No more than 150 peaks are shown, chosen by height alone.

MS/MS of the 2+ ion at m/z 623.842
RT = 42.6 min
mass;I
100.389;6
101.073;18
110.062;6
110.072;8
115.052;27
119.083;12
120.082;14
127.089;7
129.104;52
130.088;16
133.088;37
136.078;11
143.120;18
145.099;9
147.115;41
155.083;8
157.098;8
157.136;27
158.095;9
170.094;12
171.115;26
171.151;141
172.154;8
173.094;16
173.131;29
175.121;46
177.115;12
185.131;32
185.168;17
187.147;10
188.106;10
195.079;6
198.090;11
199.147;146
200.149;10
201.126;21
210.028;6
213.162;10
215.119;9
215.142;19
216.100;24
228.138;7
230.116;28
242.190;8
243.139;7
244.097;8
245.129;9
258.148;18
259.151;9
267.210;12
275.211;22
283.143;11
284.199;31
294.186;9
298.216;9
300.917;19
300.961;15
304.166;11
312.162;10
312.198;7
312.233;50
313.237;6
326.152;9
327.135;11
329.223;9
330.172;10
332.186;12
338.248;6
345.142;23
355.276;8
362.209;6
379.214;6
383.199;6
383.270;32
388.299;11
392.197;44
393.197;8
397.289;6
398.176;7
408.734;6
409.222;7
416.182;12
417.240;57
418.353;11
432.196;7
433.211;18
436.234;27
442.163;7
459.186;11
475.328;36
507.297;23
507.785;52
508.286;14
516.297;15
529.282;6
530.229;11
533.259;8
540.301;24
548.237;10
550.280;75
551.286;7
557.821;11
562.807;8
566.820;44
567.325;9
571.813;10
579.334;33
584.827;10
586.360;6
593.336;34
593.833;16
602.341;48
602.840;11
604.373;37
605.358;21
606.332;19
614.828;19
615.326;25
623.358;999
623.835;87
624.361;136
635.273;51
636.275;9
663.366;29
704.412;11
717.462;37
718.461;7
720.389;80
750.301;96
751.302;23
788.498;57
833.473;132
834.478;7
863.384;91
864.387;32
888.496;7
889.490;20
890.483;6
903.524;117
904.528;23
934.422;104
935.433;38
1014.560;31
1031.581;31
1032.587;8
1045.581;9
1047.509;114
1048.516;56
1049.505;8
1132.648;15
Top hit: (carb)-ATQDALESLKK, 85% or anything else, 15%
Modified residues: carbamylation on the N-terminus
Formula: C52H91N15O20
Monoisotopic mass: 1245.6565 Da
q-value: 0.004
Species: Leuconostoc gelidum
Ions assigned:
* 101.073 = imm(Q)
* 115.052 = b1+
* 129.104 = y1-H2O+
* 130.088 = y1-NH3+
* 147.115 = y1+
* 188.106 = a2+
* 198.090 = b2-H2O+
* 216.100 = b2+
* 275.211 = y2+
* 326.152 = b3-H2O+
* 327.135 = b3-NH3+
* 329.223 = int SLK
* 330.172 = int LES
* 345.142 = int TQD
* 388.299 = y3+
* 416.182 = int TQDA
* 442.163 = b4-NH3+
* 459.186 = b4+
* 475.328 = y4+
* 507.297 = y9-H2O++
* 507.785 = y9-NH3++
* 508.286 = y9-NH3++ isotope
* 516.297 = y9++
* 530.229 = b5+
* 557.821 = y10-H2O++
* 566.820 = y10++
* 567.325 = y10++ isotope
* 586.360 = y5-H2O+
* 604.373 = y5+
* 614.828 = p-H2O++
* 615.326 = p-NH3++
* 717.462 = y6+
* 718.461 = y6+ isotope
* 788.498 = y7+
* 903.524 = y8+
* 904.528 = y8+ isotope
* 1014.560 = y9-NH3+
* 1031.581 = y9+
* 1032.587 = y9+ isotope
* 1132.648 = y10+

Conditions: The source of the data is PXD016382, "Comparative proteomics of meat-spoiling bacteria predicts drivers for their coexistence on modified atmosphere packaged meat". Proteins were cut into peptides with trypsin. The fragmentation method was HCD, and the measurements were made on Q Exactive HF-X.